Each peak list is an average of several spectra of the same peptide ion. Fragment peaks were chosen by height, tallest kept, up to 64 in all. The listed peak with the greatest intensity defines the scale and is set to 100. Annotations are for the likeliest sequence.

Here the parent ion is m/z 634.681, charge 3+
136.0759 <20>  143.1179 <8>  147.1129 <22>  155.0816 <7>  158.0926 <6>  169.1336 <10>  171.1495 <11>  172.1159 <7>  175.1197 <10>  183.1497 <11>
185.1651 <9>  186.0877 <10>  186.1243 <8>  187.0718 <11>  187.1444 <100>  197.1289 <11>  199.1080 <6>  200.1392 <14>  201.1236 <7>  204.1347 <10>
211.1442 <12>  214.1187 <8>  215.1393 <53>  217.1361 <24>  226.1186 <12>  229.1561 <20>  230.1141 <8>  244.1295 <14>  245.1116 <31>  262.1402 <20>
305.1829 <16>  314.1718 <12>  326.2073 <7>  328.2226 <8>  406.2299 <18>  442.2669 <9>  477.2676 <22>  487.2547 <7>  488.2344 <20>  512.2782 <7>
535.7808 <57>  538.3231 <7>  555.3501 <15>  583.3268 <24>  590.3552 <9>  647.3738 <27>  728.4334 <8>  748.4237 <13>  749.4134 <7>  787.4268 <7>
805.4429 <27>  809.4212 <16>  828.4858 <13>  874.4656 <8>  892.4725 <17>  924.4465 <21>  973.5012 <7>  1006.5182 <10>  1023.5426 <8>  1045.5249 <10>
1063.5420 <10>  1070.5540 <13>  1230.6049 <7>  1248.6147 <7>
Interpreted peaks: 147.1129: y1 +K, 204.1347: y2 +G, 305.1829: y3 +T, 406.2299: y4 +T, 477.2676: y5 +A, 590.3552: y6 +L, 647.3738: y7 +G, 748.4237: y8 +T, 805.4429: y9 +G, 892.4725: y10 +S, 1006.5182: y11 +N, 1063.5420: y12 +G, 1248.6147: y14 +NA, 215.1393: b2 +TI, 328.2226: b3 +L, 442.2669: b4 +N, 555.3501: b5 +L, 186.1243: y2-H2O, 787.4268: y9-H2O, 874.4656: y10-H2O, 1045.5249: y12-H2O, 1230.6049: y14-H2O, 197.1289: b2-H2O, 538.3231: b5-NH3, 187.1444: a2, 158.0926: NA-CO internal, 186.0877: NA internal, 214.1187: VN internal
Possible sequences:
- TILNLVNAGNSGTGLATTGK (confidence 0.99)
Mods: none; Formula: C80H140N24O29; Calculated monoisotopic mass: 1901.0218 Da; Share of listed intensity explained: 49%; Residues whose order the peaks leave open: T1-I2, N7-A8

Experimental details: The sample comes from Escherichia coli. Frag. method: HCD.